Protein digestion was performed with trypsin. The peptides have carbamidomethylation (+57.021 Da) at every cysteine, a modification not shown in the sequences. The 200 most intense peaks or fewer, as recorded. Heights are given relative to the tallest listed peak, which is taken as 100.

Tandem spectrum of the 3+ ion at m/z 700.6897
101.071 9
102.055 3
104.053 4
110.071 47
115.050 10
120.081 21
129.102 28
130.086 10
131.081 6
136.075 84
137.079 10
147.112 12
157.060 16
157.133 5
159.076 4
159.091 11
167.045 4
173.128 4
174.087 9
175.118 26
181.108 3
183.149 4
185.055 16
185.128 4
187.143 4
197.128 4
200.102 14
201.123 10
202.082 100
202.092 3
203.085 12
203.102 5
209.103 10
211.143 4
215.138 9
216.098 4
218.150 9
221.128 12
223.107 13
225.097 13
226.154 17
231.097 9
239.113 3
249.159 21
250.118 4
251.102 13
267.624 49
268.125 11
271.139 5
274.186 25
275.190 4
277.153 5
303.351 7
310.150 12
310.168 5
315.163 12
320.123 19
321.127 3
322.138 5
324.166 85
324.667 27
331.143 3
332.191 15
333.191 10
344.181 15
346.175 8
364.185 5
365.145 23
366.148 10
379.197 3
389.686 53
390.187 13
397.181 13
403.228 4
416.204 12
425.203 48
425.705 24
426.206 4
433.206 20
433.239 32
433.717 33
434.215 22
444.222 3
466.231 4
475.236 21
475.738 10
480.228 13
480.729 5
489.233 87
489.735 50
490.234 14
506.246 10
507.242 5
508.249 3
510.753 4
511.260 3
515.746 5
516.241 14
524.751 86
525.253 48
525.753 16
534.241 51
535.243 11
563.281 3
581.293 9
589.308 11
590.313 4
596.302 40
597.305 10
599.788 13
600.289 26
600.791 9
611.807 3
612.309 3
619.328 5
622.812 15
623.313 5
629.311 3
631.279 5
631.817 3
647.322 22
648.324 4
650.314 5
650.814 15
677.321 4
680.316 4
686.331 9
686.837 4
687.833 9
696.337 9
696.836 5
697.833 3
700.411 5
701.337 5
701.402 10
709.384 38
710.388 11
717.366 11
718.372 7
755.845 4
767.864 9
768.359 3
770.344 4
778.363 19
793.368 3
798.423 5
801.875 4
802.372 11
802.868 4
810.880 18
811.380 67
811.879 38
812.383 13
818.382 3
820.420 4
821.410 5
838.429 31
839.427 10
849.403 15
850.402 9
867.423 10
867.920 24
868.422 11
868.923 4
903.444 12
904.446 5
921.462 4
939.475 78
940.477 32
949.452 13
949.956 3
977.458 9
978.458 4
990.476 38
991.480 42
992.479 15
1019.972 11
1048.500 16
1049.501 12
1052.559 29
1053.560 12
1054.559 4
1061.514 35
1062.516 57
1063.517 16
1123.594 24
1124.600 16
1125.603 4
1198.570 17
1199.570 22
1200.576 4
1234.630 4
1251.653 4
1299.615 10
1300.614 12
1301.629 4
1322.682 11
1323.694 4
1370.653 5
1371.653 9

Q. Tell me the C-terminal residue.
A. Residue: lysine (K).

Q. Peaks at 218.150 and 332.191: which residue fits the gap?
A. Peak-to-peak difference 114.041; matches asparagine (N), residue mass 114.043.

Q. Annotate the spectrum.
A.
mz,ion
101.07,immonium Q
102.06,immonium E
104.05,immonium M
110.07,immonium H
129.10,y1-H2O
130.09,y1-NH3
136.08,immonium Y
137.08,immonium Y 13C
147.11,y1
157.13,internal AI-CO
181.11,internal AH-CO
185.13,internal AI
187.14,internal IT-CO
197.13,internal IT-H2O
200.10,internal AQ
201.12,y2-NH3
203.09,internal MA
203.10,internal TE-CO
209.10,internal AH
215.14,internal IT
216.10,internal TN
218.15,y2
225.10,b2
231.10,internal TE
249.16,internal LY-CO
267.62,b5²⁺
268.13,b5²⁺ 13C
271.14,internal AQA
277.15,internal LY
310.15,internal TAH
315.16,y3-NH3
324.17,b6²⁺
324.67,b6²⁺ 13C
331.14,internal MAQ
332.19,y3
344.18,internal ITE
389.69,b7²⁺
390.19,b7²⁺ 13C
397.18,b4
425.20,b8²⁺
425.71,b8²⁺ 13C
426.21,b8²⁺ 13C2
433.24,y4
480.23,b9-H2O²⁺
480.73,b9-H2O²⁺ 13C
489.23,b9²⁺
489.74,b9²⁺ 13C
490.23,b9²⁺ 13C2
506.25,a5
507.24,internal TELY
508.25,internal TELY 13C
515.75,b10-H2O²⁺
516.24,b10-NH3²⁺
524.75,b10²⁺
525.25,b10²⁺ 13C
525.75,b10²⁺ 13C2
534.24,b5
535.24,b5 13C
581.29,b11²⁺
596.30,y5
597.31,y5 13C
619.33,a6
622.81,b12-H2O²⁺
623.31,b12-H2O²⁺ 13C
629.31,b6-H2O
631.82,b12²⁺
647.32,b6
648.32,b6 13C
696.34,b13²⁺
696.84,b13²⁺ 13C
709.38,y6
710.39,y6 13C
778.36,b7
820.42,y7-H2O
821.41,a8
838.43,y7
839.43,y7 13C
849.40,b8
850.40,b8 13C
921.46,y8-H2O
939.48,y8
940.48,y8 13C
977.46,b9
978.46,b9 13C
1048.50,b10
1049.50,b10 13C
1052.56,y9
1053.56,y9 13C
1054.56,y9 13C2
1123.59,y10
1124.60,y10 13C
1125.60,y10 13C2
1234.63,y11-NH3
1251.65,y11
1322.68,y12
1323.69,y12 13C

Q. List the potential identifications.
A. HSTAHLMAQAITELYTNAK 99%
Probable second peptide in the scan: SNYISYATHASWQWEVR, 3+, precursor 700.00. Ions: y1 175.12, b2 202.08, y2 274.19, b3 365.15, y3 403.23, y4 589.31, y5 717.37, y6 903.44, y7 990.48, y8 1061.51, y9 1198.57, y10 1299.62, y11 1370.65